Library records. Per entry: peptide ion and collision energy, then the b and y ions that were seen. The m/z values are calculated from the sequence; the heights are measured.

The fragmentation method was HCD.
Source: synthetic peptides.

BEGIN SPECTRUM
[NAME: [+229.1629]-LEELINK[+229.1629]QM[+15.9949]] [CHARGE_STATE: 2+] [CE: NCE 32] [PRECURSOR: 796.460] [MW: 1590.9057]
m/z	intensità	assegnazione
294.112	2.0	y2
343.254	28.0	b1
472.297	30.0	b2
601.339	37.0	b3
649.908	52.0	b7²⁺
651.370	7.0	y3
713.937	100.0	b8²⁺
714.424	79.0	b4
827.508	40.0	b5
878.497	11.0	y5
941.551	16.0	b6
991.581	7.0	y6
1120.623	7.0	y7
1249.666	12.0	y8
END SPECTRUM

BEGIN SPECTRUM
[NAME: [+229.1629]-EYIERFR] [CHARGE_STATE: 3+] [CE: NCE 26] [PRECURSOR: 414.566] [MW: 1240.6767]
m/z	intensità	assegnazione
175.119	24.0	y1
239.648	40.0	y3²⁺
322.187	19.0	y2
359.213	36.0	b1
360.711	3.0	y5²⁺
442.243	42.0	y6²⁺
460.756	36.0	b5²⁺
478.288	4.0	y3
522.276	100.0	b2
534.290	14.0	b6²⁺
635.360	25.0	b3
720.415	1.0	y5
764.403	16.0	b4
END SPECTRUM

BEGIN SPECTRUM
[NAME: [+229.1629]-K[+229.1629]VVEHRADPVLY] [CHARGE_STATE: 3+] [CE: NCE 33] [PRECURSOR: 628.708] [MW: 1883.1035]
m/z	intensità	assegnazione
182.081	44.8	y1
294.218	13.8	b1²⁺
295.165	34.5	y2
343.752	13.8	b2²⁺
393.286	17.2	b3²⁺
457.807	24.1	b4²⁺
491.286	13.8	y4
526.337	3.4	b5²⁺
587.428	3.4	b1
604.387	3.4	b6²⁺
697.419	100.0	b8²⁺
745.946	10.3	b9²⁺
795.480	58.6	b10²⁺
852.022	24.1	b11²⁺
914.608	3.4	b4
970.510	6.9	y8
1099.553	13.8	y9
END SPECTRUM

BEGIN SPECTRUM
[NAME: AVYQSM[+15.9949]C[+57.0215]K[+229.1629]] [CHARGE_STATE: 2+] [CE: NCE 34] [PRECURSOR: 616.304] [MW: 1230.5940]
m/z	intensità	assegnazione
171.113	17.0	b2
334.176	13.0	b3
376.276	32.0	y1
385.691	18.0	y4²⁺
449.720	10.0	y5²⁺
531.252	61.0	y6²⁺
536.306	55.0	y2
683.342	34.0	y3
770.374	100.0	y4
898.432	26.0	y5
1061.496	13.0	y6
END SPECTRUM

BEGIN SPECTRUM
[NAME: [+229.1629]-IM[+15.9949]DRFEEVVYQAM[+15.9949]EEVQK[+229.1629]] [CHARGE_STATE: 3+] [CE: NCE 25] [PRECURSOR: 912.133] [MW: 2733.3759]
m/z	intensità	assegnazione
343.254	11.8	b1
376.276	94.1	y1
504.334	82.4	y2
504.765	17.7	y6²⁺
519.268	11.8	b6²⁺
583.789	23.5	b7²⁺
603.403	64.7	y3
604.313	17.7	y8²⁺
605.317	23.5	b3
633.323	23.5	b8²⁺
682.858	70.6	b9²⁺
685.845	17.7	y9²⁺
732.445	52.9	y4
764.389	52.9	b10²⁺
828.419	100.0	b11²⁺
861.488	76.5	y5
863.937	70.6	b12²⁺
908.486	17.7	b5
937.455	47.1	b13²⁺
1001.976	58.8	b14²⁺
1008.523	29.4	y6
1065.541	41.2	y15²⁺
1066.498	70.6	b15²⁺
1079.560	41.2	y7
1116.032	47.1	b16²⁺
1180.061	52.9	b17²⁺
1207.619	23.5	y8
1364.708	29.4	b9
1370.682	17.7	y9
END SPECTRUM

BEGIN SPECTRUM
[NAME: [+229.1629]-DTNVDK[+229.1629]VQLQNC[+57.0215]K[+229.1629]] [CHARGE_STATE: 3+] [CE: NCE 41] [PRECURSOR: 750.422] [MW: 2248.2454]
m/z	intensità	assegnazione
345.197	60.5	b1
376.276	81.7	y1
446.245	19.7	b2
536.306	29.6	y2
560.288	56.3	b3
566.324	40.8	b6²⁺
615.858	19.7	b7²⁺
650.349	45.1	y3
659.356	23.9	b4
679.888	31.0	b8²⁺
736.430	11.3	b9²⁺
738.442	8.5	y8²⁺
774.383	100.0	b5
778.408	31.0	y4
891.492	29.6	y5
1019.551	29.6	y6
1118.619	12.7	y7
END SPECTRUM

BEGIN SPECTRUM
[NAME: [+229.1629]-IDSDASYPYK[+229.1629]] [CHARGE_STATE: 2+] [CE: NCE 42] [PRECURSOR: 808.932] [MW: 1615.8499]
m/z	intensità	assegnazione
343.254	28.0	b1
376.276	77.0	y1
458.281	65.0	b2
479.266	11.0	y6²⁺
539.339	13.0	y2
545.313	7.0	b3
636.392	100.0	y3
660.340	80.0	b4
731.377	26.0	b5
799.455	16.0	y4
818.409	45.0	b6
886.487	7.0	y5
957.524	8.0	y6
981.473	10.0	b7
END SPECTRUM

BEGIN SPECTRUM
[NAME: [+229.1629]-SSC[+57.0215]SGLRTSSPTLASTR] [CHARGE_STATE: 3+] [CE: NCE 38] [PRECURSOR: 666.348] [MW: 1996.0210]
m/z	intensità	assegnazione
175.119	100.0	y1
276.167	8.0	y2
317.202	15.0	b1
363.199	14.0	y3
404.234	9.0	b2
434.236	17.0	y4
489.255	10.0	b7²⁺
539.779	3.0	b8²⁺
547.320	12.0	y5
564.265	19.0	b3
583.295	5.0	b9²⁺
626.811	28.0	b10²⁺
648.367	14.0	y6
651.297	20.0	b4
675.338	3.0	b11²⁺
708.318	58.0	b5
725.862	30.0	b12²⁺
745.420	36.0	y7
782.404	12.0	b13²⁺
817.922	4.0	b14²⁺
821.402	16.0	b6
832.452	17.0	y8
840.920	4.0	y16²⁺
911.962	8.0	b16²⁺
919.484	22.0	y9
1020.532	24.0	y10
END SPECTRUM

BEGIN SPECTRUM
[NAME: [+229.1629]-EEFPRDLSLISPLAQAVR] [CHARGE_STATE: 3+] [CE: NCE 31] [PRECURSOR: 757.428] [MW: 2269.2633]
m/z	intensità	assegnazione
175.119	87.0	y1
274.187	5.0	y2
345.224	6.0	y3
359.213	18.0	b1
377.732	31.0	y7²⁺
421.248	13.0	y8²⁺
444.742	31.0	b5²⁺
473.283	6.0	y4
488.255	45.0	b2
502.256	97.0	b6²⁺
544.320	14.0	y5
558.798	13.0	b7²⁺
602.314	19.0	b8²⁺
635.324	28.0	b3
657.404	10.0	y6
658.856	43.0	b9²⁺
715.398	84.0	b10²⁺
754.457	74.0	y7
758.914	74.0	b11²⁺
807.440	8.0	b12²⁺
818.481	19.0	y15²⁺
841.489	100.0	y8
863.982	43.0	b13²⁺
892.015	79.0	y16²⁺
899.501	50.0	b14²⁺
954.573	49.0	y9
956.536	42.0	y17²⁺
963.530	41.0	b15²⁺
999.049	52.0	b16²⁺
1048.583	54.0	b17²⁺
1067.657	17.0	y10
1154.689	18.0	y11
1267.773	30.0	y12
1316.705	5.0	b9
1382.800	15.0	y13
1429.789	5.0	b10
1516.821	4.0	b11
END SPECTRUM

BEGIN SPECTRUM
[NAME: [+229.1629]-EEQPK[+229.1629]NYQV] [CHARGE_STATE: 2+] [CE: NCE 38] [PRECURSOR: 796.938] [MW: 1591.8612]
m/z	intensità	assegnazione
246.145	5.0	y2
359.213	62.0	b1
409.208	2.0	y3
488.255	85.0	b2
535.816	35.0	b5²⁺
592.837	78.0	b6²⁺
616.314	100.0	b3
674.369	56.0	b7²⁺
713.367	7.0	b4
738.398	70.0	b8²⁺
880.509	7.0	y5
977.562	67.0	y6
1070.625	2.0	b5
1105.620	10.0	y7
1184.668	4.0	b6
1234.663	11.0	y8
1347.731	2.0	b7
END SPECTRUM

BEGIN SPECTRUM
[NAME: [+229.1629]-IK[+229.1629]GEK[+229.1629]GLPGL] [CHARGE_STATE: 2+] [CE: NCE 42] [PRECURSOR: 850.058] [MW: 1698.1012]
m/z	intensità	assegnazione
189.123	5.0	y2
286.176	39.0	y3
343.254	28.0	b1
399.260	3.0	y4
622.421	35.0	b5²⁺
650.931	100.0	b6²⁺
678.934	3.0	y9²⁺
700.512	29.0	b2
707.473	45.0	b7²⁺
757.534	11.0	b3
784.511	7.0	b9²⁺
813.540	10.0	y6
886.576	36.0	b4
999.604	9.0	y8
1243.834	7.0	b5
1300.856	7.0	b6
1356.861	7.0	y9
END SPECTRUM

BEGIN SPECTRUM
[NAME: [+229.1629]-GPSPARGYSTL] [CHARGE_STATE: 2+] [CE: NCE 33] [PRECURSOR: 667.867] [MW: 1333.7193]
m/z	intensità	assegnazione
132.102	9.0	y1
233.150	42.0	y2
287.192	100.0	b1
320.182	13.0	y3
384.244	11.0	b2
398.237	87.0	b6²⁺
426.748	14.0	b7²⁺
471.276	55.0	b3
508.280	16.0	b8²⁺
524.775	6.0	y10²⁺
540.266	3.0	y5
551.796	26.0	b9²⁺
602.320	73.0	b10²⁺
639.366	31.0	b5
696.367	4.0	y6
795.467	3.0	b6
864.457	21.0	y8
951.489	3.0	y9
1015.552	3.0	b8
1048.542	39.0	y10
END SPECTRUM